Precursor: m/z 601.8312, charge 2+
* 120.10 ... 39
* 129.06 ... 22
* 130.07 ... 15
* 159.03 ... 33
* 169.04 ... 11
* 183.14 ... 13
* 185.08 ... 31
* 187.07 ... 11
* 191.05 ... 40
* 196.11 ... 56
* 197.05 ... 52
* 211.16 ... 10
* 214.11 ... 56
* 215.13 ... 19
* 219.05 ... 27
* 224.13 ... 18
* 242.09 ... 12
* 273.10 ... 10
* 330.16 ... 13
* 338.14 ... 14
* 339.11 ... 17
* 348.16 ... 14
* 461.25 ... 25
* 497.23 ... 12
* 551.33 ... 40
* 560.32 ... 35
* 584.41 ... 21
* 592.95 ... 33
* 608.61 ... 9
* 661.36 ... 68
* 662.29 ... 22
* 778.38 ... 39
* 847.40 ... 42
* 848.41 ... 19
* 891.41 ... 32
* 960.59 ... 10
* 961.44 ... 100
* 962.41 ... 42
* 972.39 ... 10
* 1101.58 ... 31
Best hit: QINWTVLYR[Label:13C(6)15N(4)]
Chance of being right: 99%
Could also be: n/a
Mods: a heavy SILAC label on R9
Monoisotopic mass: 1201.6483 Da
Error: -0.4 ppm
Backbone bonds with an ion: 7 of 8
Organism: Homo sapiens
Stretches of unproven order: Q1-I2
Fragment ions: {"imm. W": 159.03, "y1": 185.08, "a2": 214.11, "b2-H2O": 224.13, "b2": 242.09, "y2-H2O": 330.16, "b3-H2O": 338.14, "b3-NH3": 339.11, "y2": 348.16, "y3": 461.25, "y4": 560.32, "p-H2O^2+": 592.95, "y5": 661.36, "y5 isotope": 662.29, "y6": 847.40, "y6 isotope": 848.41, "y7": 961.44, "y7 isotope": 962.41}

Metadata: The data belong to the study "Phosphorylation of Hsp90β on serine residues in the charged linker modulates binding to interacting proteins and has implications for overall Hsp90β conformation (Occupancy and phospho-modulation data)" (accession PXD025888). The origin of the sample is Homo sapiens. Acquisition instrument: Orbitrap Fusion. Low-resolution MS/MS; allow 0.5 m/z on fragment masses.